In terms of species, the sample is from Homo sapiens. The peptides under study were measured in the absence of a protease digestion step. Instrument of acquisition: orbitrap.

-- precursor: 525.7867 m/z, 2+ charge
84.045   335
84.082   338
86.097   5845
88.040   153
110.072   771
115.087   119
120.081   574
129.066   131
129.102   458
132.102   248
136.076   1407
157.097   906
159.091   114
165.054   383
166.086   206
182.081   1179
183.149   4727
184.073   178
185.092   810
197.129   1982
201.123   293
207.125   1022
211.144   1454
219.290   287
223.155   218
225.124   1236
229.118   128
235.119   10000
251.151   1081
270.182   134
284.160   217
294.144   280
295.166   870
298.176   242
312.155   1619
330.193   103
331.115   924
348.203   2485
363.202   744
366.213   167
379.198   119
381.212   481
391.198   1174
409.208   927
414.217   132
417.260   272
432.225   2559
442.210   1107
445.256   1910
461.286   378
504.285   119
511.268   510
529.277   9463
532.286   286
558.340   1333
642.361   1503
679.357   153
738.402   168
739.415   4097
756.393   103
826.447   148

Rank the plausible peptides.
[-17.0265]-QLSPLPHLY
How sure: firm, 99%

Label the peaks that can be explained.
{"235.12": "int(PH)", "529.28": "y4", "86.10": "L/I immonium", "183.15": "int(PL-CO)", "739.42": "y6", "432.23": "y3", "348.20": "int(LPH)", "197.13": "a2", "445.26": "int(PLPH)", "312.16": "b3", "642.36": "y5", "211.14": "int(PL)", "136.08": "Y immonium", "558.34": "int(PLPHL)", "225.12": "b2", "182.08": "y1", "391.20": "b4-H2O", "251.15": "int(HL)", "207.13": "int(PH-CO)", "409.21": "b4", "157.10": "int(SP-CO)", "295.17": "y2", "185.09": "int(SP)", "110.07": "H immonium", "511.27": "y4-H2O", "381.21": "a4", "461.29": "int(LPHL)", "84.05": "a1", "201.12": "int(LS)", "294.14": "b3-H2O", "298.18": "int(LSP)", "223.16": "int(HL-CO)", "284.16": "a3", "826.45": "y7", "414.22": "y3-H2O", "504.29": "b5-H2O"}

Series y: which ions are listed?
y1, y2, y3, y4, y5, y6 and y7.